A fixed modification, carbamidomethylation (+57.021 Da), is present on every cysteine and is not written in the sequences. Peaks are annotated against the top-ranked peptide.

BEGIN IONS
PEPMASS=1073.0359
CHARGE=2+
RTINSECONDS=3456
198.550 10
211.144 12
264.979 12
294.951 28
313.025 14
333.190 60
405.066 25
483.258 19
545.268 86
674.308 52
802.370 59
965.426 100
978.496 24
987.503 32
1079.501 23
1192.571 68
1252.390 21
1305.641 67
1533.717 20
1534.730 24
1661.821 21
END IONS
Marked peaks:
- 211.14: int(PL)
- 333.19: y3
- 483.26: b5
- 545.27: y5
- 674.31: y6
- 802.37: y7
- 965.43: y8
- 978.50: y17-NH3²⁺
- 1192.57: y10
- 1305.64: y11
- 1661.82: y14
Possible peptides:
1. GNPLTQDILNLYQEPDGTR at M+1 - 90%
Mods: none
Monoisotopic mass: 2143.0546 Da
Bond coverage: 8 of 18
Protein's organism: Homo sapiens
Measured neutral mass: 2144.057 Da (M+1 peak)

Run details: In terms of species, the sample is from Homo sapiens. The proteins underwent trypsin digestion. Ions fragmented via HCD.